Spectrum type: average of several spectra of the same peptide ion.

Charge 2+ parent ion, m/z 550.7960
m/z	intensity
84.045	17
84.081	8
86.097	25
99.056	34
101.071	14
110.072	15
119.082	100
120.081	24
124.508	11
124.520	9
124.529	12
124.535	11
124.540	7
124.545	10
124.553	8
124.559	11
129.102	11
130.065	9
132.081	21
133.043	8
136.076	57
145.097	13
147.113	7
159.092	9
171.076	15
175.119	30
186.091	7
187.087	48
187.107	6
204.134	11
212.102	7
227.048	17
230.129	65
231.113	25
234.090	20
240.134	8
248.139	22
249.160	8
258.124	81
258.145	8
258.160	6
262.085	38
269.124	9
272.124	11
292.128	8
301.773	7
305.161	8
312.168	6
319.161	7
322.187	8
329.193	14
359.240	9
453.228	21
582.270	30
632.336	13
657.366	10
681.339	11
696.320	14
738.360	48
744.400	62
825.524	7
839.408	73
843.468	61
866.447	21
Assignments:
y1 +R 175.119
y3 +GP 329.193
y6 +NTL 657.366
y7 +S 744.400
y8 +V 843.468
b2 +AW 258.124
y3-NH3 312.168
a2 230.129
imm L/I 86.097
imm W 159.092
Possible sequences:
1. AWVSNTLGPR, 99%
PTMs: none; Molecular formula: C49H77N15O14; Matched intensity: 27%; Source protein: Glutamate/gamma-aminobutyrate antiporter (gadC, P63235); Location: 77-86; Organism: Escherichia coli; Residues the ladder does not order: A1-W2, N5-L7, G8-P9

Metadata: Sample organism: Escherichia coli. Ion dissociation was performed by HCD.